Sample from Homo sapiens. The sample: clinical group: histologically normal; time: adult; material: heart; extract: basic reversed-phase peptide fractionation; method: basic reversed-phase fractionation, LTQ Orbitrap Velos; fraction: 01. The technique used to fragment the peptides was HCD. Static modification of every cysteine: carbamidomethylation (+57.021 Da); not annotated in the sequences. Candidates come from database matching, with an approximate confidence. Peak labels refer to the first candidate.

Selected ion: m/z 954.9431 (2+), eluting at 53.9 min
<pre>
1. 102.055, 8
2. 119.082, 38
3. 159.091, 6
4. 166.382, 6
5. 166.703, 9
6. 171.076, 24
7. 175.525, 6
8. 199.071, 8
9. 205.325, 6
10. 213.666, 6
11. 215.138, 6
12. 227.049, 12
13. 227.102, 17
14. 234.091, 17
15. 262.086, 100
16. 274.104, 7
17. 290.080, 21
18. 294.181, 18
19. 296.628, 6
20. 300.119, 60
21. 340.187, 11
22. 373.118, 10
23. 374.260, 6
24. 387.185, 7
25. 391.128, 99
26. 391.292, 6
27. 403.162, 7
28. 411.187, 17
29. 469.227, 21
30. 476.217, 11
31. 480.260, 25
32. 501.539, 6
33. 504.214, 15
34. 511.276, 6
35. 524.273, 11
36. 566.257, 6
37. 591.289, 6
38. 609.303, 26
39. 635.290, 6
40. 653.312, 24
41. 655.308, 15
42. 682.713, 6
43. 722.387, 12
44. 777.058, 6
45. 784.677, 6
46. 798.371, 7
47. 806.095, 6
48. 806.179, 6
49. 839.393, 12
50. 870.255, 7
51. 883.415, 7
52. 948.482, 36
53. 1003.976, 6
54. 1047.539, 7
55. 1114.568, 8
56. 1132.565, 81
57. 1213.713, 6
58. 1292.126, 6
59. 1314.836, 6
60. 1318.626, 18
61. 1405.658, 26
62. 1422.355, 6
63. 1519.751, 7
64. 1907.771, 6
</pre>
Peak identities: 294.18 is y2; 480.26 is y3; 609.30 is y4; 722.39 is y5; 948.48 is y7; 1132.57 is y9; 1318.63 is y11; 1405.66 is y12; 262.09 is b2; 391.13 is b3; 504.21 is b4; 591.29 is y4-H2O; 373.12 is b3-H2O; 234.09 is a2; 476.22 is a4; 227.10 is EP internal; 274.10 is SGE internal; 290.08 is CE internal; 340.19 is PEI internal; 387.19 is EISG internal; 403.16 is CEI internal; 411.19 is EPSP internal; 469.23 is PEIE internal; 524.27 is PSPEI internal; 653.31 is PSPEIE internal; 655.31 is PEIEW internal; 102.06 is E immonium; 159.09 is W immonium
Top candidate: TCEISGEPSPEIEWFK (0.99)
Mods: only the fixed ones; Calculated mass: 1907.8611 Da; Precursor error: +5.5 ppm; From protein: Titin (TTN, Q8WZ42); Location: 34081-34096; Species: Homo sapiens; Precursor neutral mass: 1907.872 Da; Stretches of unproven order: T1-C2, G6-E7, P8-S9, P10-E11, F15-K16